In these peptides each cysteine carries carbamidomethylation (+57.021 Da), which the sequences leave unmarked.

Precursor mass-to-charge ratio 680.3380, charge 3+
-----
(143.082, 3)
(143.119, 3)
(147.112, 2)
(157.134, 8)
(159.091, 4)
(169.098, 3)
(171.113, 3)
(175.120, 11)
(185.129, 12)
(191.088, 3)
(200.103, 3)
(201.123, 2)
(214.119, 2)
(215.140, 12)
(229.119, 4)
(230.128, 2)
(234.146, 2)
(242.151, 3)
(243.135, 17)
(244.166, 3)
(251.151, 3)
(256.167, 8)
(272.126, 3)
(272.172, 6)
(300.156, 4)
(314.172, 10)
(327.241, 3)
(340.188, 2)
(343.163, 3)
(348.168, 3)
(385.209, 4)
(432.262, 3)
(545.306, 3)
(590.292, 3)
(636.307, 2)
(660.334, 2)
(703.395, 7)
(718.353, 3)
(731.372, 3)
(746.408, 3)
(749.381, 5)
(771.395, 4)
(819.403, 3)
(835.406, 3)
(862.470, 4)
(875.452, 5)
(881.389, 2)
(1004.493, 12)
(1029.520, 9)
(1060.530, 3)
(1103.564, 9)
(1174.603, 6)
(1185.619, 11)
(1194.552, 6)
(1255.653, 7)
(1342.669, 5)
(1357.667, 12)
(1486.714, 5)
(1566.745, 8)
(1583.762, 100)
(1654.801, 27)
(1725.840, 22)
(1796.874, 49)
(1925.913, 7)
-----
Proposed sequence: LEAAAPEGDRPGGDACAILR
Assignment confidence: 0.99
Theoretical neutral mass: 2037.9902 Da; Mass error: +1.0 ppm; Matched intensity: 68%; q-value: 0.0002; From protein: DUF2344 domain-containing protein (SRIMR7_27160, A0ABY3Z6Q3); Species: Streptomyces rimosus; Precursor neutral mass: 2037.992 Da
Peak assignments:
AA internal	143.082
AI-CO internal	157.134
AP internal	169.098
y1	175.120
AI internal	185.129
AAA internal	214.119
a2	215.140
b2	243.135
EAA internal	272.126
b3	314.172
EAAA internal	343.163
b4	385.209
y6	703.395
y10	1029.520
y11	1185.619
y13	1357.667
y14	1486.714
y15-NH3	1566.745
y15	1583.762
y16	1654.801
y17	1725.840
y18	1796.874
y19	1925.913

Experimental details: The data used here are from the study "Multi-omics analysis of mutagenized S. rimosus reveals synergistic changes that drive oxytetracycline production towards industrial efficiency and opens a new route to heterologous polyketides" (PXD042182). Derived from Streptomyces rimosus subsp. rimosus. Recorded for this sample: material: cells. enzyme=trypsin. For these measurements the instrument was Q Exactive HF. Multiply charged fragments may be listed at their singly charged m/z, since the data were charge-deconvoluted.